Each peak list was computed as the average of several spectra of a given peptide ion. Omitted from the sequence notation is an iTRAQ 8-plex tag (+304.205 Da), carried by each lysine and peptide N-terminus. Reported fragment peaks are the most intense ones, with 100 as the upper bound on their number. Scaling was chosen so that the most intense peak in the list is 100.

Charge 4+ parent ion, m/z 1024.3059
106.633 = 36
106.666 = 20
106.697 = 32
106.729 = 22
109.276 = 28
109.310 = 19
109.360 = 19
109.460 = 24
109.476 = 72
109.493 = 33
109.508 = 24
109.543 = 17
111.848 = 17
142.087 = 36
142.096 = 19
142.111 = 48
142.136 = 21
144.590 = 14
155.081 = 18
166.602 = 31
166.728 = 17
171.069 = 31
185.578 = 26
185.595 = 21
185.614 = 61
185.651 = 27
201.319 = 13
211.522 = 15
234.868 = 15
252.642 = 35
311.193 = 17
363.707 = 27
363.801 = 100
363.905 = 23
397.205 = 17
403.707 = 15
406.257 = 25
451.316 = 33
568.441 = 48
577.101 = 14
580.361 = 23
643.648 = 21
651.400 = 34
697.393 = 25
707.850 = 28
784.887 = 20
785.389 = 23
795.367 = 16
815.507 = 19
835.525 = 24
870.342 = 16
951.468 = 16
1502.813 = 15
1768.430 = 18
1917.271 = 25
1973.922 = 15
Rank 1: TPGHPENFETPGIEVTTGPLGQGIANAVGLALAEK, probability 0.60
Annotated peaks: 651.40 y3, 451.32 y1, 707.85 b10++, 697.39 b4, 406.26 b1, 835.53 y5, 785.39 b12++ isotope, 580.36 y2, 784.89 b12++

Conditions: The sample material stems from Arabidopsis thaliana. Tandem mass spectra were obtained by HCD.